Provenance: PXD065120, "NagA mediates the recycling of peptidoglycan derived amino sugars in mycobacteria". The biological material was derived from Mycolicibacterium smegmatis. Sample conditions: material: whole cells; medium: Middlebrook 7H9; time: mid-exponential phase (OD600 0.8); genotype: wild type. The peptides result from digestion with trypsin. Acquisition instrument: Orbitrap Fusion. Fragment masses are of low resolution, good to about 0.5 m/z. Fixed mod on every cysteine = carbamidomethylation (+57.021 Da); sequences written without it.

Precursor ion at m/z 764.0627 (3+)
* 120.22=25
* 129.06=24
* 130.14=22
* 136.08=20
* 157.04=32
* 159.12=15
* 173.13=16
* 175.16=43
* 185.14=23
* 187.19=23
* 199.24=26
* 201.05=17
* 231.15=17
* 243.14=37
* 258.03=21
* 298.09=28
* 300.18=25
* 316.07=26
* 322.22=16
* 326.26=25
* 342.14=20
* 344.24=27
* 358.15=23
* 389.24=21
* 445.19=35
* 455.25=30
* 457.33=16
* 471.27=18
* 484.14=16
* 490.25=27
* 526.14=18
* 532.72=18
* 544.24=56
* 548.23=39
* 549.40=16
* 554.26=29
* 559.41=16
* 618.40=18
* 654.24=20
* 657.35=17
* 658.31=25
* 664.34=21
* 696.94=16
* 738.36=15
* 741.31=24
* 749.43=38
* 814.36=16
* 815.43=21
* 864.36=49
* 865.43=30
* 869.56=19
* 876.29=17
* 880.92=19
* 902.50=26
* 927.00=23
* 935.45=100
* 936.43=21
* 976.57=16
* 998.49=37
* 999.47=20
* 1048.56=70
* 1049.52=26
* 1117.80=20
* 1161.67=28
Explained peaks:
m/z 935.45: y8+
m/z 1048.56: y9+
m/z 544.24: b5+
m/z 864.36: y7+
m/z 175.16: a2+
m/z 749.43: y6+
m/z 998.49: b9-H2O+
m/z 445.19: b4+
m/z 865.43: y7+ 13C
m/z 1161.67: y10+
m/z 298.09: b3-H2O+
m/z 490.25: y4+
m/z 316.07: b3+
m/z 1049.52: y9+ 13C
m/z 129.06: y1-H2O+
m/z 185.14: b2-H2O+
m/z 936.43: y8+ 13C
m/z 389.24: y3+
m/z 999.47: b9-H2O+ 13C
m/z 618.40: y5+
m/z 657.35: b6+
Candidate sequences:
1) SDIEVIETELILADMQTLEK (firm, 99%)
Precursor error: +0.1 ppm | Backbone bonds with an ion: 12 of 19 | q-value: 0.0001 | Species: Mycolicibacterium smegmatis